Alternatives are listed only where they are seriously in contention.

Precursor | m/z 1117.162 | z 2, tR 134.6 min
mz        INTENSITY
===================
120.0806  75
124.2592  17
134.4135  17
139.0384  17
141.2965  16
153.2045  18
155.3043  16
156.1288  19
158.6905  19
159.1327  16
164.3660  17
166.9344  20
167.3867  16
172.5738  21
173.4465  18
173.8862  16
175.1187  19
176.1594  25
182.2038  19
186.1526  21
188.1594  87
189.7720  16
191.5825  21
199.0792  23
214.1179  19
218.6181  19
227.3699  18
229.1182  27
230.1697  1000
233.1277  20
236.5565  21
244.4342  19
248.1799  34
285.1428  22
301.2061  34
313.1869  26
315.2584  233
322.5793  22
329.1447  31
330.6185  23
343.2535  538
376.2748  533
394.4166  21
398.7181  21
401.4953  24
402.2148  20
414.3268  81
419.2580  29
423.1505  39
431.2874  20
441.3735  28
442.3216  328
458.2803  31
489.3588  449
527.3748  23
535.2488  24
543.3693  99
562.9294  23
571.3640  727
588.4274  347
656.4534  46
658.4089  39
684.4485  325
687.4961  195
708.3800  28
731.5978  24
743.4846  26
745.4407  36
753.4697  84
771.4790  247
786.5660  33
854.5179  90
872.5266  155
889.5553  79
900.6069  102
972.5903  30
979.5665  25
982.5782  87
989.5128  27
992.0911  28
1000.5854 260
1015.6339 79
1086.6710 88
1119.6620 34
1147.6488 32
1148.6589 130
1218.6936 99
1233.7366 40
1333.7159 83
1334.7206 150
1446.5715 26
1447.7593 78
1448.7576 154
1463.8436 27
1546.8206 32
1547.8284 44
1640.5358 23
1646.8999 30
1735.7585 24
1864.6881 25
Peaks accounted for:
230.17 cleaved tag
571.36 b3
343.25 b1
376.27 y1
489.36 y2
588.43 y3
442.32 b2
684.45 b4
1000.59 b7
771.48 b5
315.26 a1
687.50 y4
872.53 b6
900.61 y6
1218.69 b9
543.37 a3
854.52 b6-18
1086.67 y8
982.58 b7-18
753.47 b5-18
1333.72 b10
414.33 a2
1015.63 y7
1447.76 b11
120.08 F immonium
656.45 a4
1547.83 b12 isotope
1233.74 y9
1119.66 a8
786.57 y5
1147.65 b8
1546.82 b12
329.14 int DNV
972.59 a7
229.12 int VE
313.19 int NVV
743.48 a5
214.12 int NV
Peptide: [TMT6plex]-LVELSTQFADNVVVLK[TMT6plex]
Certainty: secure
Not ruled out: -
PTMs: a TMT 6/10/11-plex tag on the N-terminus and a TMT 6/10/11-plex tag on K16; Observed mass: 2232.309 Da; Order not shown by the fragments: none

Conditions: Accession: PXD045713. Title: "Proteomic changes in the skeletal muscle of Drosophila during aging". Sample origin: Drosophila melanogaster. Sample details: run type: fraction series; strain: w1118; material: thorax (skeletal muscle), male; mixed conditions: age 1 week and 8 weeks; fraction: 6. The digest was prepared with trypsin. Spectra were acquired by HCD fragmentation; the instrument was Orbitrap Fusion.